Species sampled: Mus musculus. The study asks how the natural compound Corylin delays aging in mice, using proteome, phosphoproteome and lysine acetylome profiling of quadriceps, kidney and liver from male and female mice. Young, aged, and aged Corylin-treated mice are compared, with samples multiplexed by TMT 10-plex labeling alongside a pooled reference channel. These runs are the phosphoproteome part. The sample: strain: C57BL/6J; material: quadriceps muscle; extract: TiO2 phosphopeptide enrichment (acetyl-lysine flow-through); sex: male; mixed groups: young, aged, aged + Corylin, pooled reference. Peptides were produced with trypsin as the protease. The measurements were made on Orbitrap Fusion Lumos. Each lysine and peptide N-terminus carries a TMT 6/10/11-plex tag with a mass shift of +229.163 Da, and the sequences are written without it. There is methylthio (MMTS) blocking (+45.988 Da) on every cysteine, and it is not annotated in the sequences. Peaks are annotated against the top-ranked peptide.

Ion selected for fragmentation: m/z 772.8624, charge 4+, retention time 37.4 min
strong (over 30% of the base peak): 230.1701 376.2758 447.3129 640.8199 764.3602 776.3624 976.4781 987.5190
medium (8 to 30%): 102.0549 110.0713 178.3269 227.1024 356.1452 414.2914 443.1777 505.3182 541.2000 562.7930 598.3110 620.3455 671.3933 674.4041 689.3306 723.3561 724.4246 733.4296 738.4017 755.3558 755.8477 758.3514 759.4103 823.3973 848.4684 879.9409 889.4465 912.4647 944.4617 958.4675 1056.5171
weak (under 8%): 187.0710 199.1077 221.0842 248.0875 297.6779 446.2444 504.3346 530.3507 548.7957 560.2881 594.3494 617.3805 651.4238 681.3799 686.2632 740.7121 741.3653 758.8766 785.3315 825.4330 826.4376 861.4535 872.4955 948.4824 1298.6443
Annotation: [(102.0549, "immonium E"), (230.1701, "tag ion"), (297.6779, "y3^2"), (356.1452, "int PEE"), (376.2758, "y1"), (443.1777, "int SPEE"), (446.2444, "b2"), (447.3129, "y2"), (530.3507, "y3-64"), (560.2881, "b3"), (594.3494, "y3"), (617.3805, "y4-64"), (674.4041, "y5-64"), (681.3799, "y4"), (686.2632, "int PEESEN"), (689.3306, "b4"), (738.4017, "y5"), (758.3514, "b5-18"), (776.3624, "b5"), (825.4330, "y6"), (826.4376, "y6+i"), (848.4684, "y7-64"), (861.4535, "a6"), (889.4465, "b6"), (912.4647, "y7"), (948.4824, "a7"), (958.4675, "b7-18"), (976.4781, "b7")]
Likeliest peptide: SENESLSPEESENVTGEESSGSM(+15.99)AK, probability 99%
PTMs: oxidation on M23 | Theoretical neutral mass: 3087.4080 Da | Mass error: +4.1 ppm | Matched intensity: 44% | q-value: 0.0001 | Source protein: Actin-histidine N-methyltransferase (Setd3, Q91WC0) | Protein positions: 565-589 | Precursor neutral mass: 3087.420 Da